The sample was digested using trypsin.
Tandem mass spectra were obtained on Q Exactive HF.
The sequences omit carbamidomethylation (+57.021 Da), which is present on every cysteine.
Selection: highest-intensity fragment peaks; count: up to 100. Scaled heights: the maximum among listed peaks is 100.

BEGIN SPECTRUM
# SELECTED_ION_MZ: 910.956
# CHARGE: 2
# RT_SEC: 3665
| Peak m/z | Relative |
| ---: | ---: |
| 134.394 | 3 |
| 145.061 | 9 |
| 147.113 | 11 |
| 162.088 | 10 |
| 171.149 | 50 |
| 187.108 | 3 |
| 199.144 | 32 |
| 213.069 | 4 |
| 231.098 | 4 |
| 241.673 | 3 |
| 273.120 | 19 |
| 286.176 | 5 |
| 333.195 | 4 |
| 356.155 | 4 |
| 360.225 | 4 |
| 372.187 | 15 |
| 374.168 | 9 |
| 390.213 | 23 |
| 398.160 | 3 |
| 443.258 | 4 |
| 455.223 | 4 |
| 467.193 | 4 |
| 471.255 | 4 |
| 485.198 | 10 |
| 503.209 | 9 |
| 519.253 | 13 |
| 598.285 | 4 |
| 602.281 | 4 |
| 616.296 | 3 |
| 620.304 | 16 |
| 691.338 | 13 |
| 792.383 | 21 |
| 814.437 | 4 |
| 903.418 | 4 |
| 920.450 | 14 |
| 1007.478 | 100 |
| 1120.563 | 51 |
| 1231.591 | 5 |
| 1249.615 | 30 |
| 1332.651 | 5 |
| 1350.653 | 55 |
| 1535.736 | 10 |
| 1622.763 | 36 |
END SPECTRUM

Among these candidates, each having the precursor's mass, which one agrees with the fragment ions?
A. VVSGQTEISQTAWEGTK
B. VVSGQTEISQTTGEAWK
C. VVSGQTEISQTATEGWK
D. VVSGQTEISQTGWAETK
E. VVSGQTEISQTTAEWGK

C, peptide VVSGQTEISQTATEGWK. Matched b and y ions stand at 15 for A, 15 for B, 18 for C, 14 for D and 16 for E.

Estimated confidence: very high, 99%
Annotation: y9 at 1007.48, y12 at 1350.65, y10 at 1120.56, a2 at 171.15, y15 at 1622.76, b2 at 199.14, y11 at 1249.62, y3 at 390.21, y7 at 792.38, SGQ internal at 273.12, y5 at 620.30, VSGQ internal at 372.19, y8 at 920.45, y6 at 691.34, y4 at 519.25, y1 at 147.11, y14 at 1535.74, SGQT internal at 374.17, SG internal at 145.06, y11-H2O at 1231.59, b3 at 286.18, y12-H2O at 1332.65, y8-NH3 at 903.42, b5 at 471.26, TE internal at 231.10, y2 at 333.20, a5 at 443.26, b8 at 814.44, y11-H2O^2+ at 616.30, VS internal at 187.11